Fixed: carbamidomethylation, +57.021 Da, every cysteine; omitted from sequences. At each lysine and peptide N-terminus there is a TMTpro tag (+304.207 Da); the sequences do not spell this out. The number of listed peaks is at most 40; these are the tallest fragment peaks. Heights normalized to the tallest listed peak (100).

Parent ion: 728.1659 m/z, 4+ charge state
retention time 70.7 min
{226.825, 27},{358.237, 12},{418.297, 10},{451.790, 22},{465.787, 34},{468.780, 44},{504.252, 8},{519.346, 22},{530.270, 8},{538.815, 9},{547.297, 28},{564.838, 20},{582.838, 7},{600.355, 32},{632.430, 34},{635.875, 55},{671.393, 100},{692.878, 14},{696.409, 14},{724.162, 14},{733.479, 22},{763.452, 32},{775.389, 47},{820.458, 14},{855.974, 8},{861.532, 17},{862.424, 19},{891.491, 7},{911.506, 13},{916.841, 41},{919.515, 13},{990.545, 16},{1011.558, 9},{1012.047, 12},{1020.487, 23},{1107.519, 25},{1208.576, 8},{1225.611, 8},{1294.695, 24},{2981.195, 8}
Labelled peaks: 504.25 = y5, 468.78 = y6²⁺ +K, 582.84 = y8²⁺ +LD, 692.88 = y10²⁺ +YG, 820.46 = y13²⁺ +ALA, 855.97 = y14²⁺ +A, 891.49 = y15²⁺ +A, 990.55 = y17²⁺ +PT, 465.79 = b5²⁺, 564.84 = b7²⁺ +PT, 600.36 = b8²⁺ +A, 635.88 = b9²⁺ +A, 671.39 = b10²⁺ +A, 763.45 = b12²⁺ +LA
Top hit: RIINEPTAAALAYGLDKGTGNR
Certainty: strong
Modifications: only the fixed ones; Chemical formula: C115[13C]14H215N33[15N]4O38; Theoretical neutral mass: 2908.6380 Da; Share of listed intensity explained: 44%; Bond coverage: 9 of 21; Measured neutral mass: 2908.634 Da; Residues whose order the peaks leave open: R1-E5, P6-T7, L11-A12, Y13-G14, L15-D16, G18-R22
Another precursor seems to contribute: ITLTQNTSGTSPMPQFR [z=3] - 519.35 = b2, 547.30 = y4, 632.43 = b3, 733.48 = b4, 775.39 = y6, 861.53 = b5, 862.42 = y7, 1020.49 = y9, 1107.52 = y10, 1208.58 = y11

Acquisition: Proteolysis: trypsin. Acquisition was done on Orbitrap Fusion Lumos.